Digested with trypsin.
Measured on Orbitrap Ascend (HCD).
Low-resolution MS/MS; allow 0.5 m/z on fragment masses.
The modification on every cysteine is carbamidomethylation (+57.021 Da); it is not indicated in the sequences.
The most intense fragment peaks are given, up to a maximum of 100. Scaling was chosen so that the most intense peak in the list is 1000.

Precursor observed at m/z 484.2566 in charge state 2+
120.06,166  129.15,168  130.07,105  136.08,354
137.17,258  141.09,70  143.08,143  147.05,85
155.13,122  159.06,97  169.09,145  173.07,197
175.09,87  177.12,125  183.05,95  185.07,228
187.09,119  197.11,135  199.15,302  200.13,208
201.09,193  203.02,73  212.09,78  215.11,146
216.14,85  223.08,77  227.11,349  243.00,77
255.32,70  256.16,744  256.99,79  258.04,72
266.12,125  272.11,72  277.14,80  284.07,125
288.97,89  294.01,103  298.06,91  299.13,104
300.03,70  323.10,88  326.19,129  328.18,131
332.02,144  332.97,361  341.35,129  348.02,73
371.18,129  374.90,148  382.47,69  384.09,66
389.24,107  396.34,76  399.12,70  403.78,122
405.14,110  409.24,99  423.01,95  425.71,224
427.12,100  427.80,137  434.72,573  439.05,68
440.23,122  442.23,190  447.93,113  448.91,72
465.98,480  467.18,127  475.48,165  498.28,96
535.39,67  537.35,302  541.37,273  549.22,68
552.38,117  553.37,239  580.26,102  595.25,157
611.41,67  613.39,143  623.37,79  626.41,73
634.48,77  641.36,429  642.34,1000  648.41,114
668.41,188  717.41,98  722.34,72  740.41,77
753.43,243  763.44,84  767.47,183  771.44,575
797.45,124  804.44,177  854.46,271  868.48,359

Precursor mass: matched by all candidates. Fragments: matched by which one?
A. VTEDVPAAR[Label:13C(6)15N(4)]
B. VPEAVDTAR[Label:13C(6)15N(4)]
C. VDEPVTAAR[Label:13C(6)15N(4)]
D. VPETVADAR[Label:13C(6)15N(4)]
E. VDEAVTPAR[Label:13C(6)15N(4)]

Option D: VPETVADAR[Label:13C(6)15N(4)]. For the b and y ions, the match counts are 8 for A, 9 for B, 8 for C, 12 for D and 8 for E.

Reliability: high, 99%
Peak assignments:
  185.07 y1+
  256.16 y2+
  371.18 y3+
  442.23 y4+
  541.37 y5+
  642.34 y6+
  771.44 y7+
  868.48 y8+
  434.72 y8++
  197.11 b2+
  326.19 b3+
  753.43 y7-H2O+
  409.24 b4-H2O+
  169.09 a2+
  475.48 prec-H2O++